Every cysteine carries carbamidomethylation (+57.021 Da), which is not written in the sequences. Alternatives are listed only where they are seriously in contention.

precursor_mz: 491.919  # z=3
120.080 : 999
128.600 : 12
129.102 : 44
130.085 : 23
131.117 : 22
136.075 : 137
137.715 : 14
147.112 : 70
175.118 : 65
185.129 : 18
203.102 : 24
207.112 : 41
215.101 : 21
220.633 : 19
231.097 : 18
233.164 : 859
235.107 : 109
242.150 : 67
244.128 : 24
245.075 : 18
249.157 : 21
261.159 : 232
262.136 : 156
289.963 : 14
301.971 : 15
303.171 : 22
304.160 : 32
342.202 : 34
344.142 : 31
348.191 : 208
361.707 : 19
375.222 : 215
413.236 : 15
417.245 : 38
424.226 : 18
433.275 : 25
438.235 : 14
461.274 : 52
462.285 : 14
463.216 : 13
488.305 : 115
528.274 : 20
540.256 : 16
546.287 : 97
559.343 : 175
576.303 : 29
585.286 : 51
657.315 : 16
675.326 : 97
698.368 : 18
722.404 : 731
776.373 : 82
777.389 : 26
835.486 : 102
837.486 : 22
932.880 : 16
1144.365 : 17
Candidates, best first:
1) LQVDEITEEIER | good, 90%
Mods: none
Molecular formula: C62H104N16O25
Calculated mass: 1472.7359 Da
Explained intensity: 11%
Source protein: Transcription termination factor 2 (CELE_T23H2.3, P91494)
Protein positions: 267-278
Order taken from the database: L1-Q2, V3-E5
Annotation: 175.118 [y1], 242.150 [b2], 304.160 [y2], 417.245 [y3], 438.235 [b4-H2O], 528.274 [y4-H2O], 546.287 [y4], 585.286 [b5], 657.315 [y5-H2O], 675.326 [y5], 698.368 [b6], 776.373 [y6]

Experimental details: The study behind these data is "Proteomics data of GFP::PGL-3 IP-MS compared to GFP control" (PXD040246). Material from Caenorhabditis elegans was analysed. Conditions of this sample: material: embryos; treatment: heat stress (26 °C); extract: GFP-Trap immunoprecipitation. The enzyme used for digestion was trypsin. Instrument: Orbitrap Exploris 480; fragmentation: HCD.